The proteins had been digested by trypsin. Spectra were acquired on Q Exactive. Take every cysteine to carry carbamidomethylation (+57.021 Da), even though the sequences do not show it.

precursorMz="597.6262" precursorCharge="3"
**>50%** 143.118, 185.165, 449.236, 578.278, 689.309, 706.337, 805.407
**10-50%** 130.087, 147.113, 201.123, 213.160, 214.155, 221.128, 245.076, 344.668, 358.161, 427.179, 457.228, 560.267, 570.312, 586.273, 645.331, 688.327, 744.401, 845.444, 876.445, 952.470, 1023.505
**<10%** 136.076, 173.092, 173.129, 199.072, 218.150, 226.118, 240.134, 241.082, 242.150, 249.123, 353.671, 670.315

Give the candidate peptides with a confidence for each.
#1 VIEDLEDTAVQEGSSAK - 99%

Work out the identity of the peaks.
y1-NH3	130.087
y1	147.113
int TA	173.092
a2	185.165
y2-NH3	201.123
b2	213.160
y2	218.150
int ED	245.076
y7-H2O(2+)	344.668
y7(2+)	353.671
int IED	358.161
y5	449.236
b4	457.228
y6-H2O	560.267
b5	570.312
y6	578.278
y7-H2O	688.327
y7-NH3	689.309
y7	706.337
y8	805.407
y9	876.445